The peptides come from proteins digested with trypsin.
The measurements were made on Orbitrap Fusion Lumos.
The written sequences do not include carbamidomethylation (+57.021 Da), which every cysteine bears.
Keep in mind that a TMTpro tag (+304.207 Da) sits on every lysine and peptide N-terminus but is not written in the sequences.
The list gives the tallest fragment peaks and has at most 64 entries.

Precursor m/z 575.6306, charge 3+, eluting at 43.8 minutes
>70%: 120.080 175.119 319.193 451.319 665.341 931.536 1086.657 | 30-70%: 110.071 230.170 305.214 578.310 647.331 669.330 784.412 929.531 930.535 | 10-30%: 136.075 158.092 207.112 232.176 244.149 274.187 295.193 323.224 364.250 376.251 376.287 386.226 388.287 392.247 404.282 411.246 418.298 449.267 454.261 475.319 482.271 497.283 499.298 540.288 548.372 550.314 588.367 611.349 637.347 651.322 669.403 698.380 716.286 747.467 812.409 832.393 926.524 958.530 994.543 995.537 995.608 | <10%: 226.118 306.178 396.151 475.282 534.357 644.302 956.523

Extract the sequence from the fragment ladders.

A neutral mass of 1723.870 Da follows from the precursor at m/z 575.6306 with charge 3+.

Starting from water plus a proton (19.018), the y series reads from the C-terminus:
y1 451.319: +432.301 = K(+304.21)
y2 611.349: +160.030 = C(+57.02)
y3 698.380: +87.031 = S
From the last y ion up to MH+: 1026.50 = a stretch that the mass alone does not identify

b series | from N-terminus | start H+ (1.007):
b1 392.247: +391.240 = S with the terminal +304.21
b2 449.267: +57.020 = G
b3 578.310: +129.043 = E
b4 665.341: +87.031 = S
b5 812.409: +147.068 = F

The complement of y 698.380 lies 215.10 from b 812.409: a gap that could be N + T, or Q + S

These singly charged ions give only part of the sequence: SGESF<215.10>SCK.

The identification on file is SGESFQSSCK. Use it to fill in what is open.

QS accounts for the 215.10 gap (calc. 215.091).
Whole peptide: calculated 1723.870 Da, measured 1723.870.

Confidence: almost certain, 99%
Ion assignments:
| m/z | ion |
|---|---|
| 120.080 | imm F |
| 305.214 | intact tag |
| 306.178 | y2++ |
| 364.250 | a1 |
| 392.247 | b1 |
| 449.267 | b2 |
| 451.319 | y1 |
| 550.314 | a3 |
| 578.310 | b3 |
| 611.349 | y2 |
| 637.347 | a4 |
| 647.331 | b4-H2O |
| 665.341 | b4 |
| 698.380 | y3 |
| 784.412 | a5 |
| 812.409 | b5 |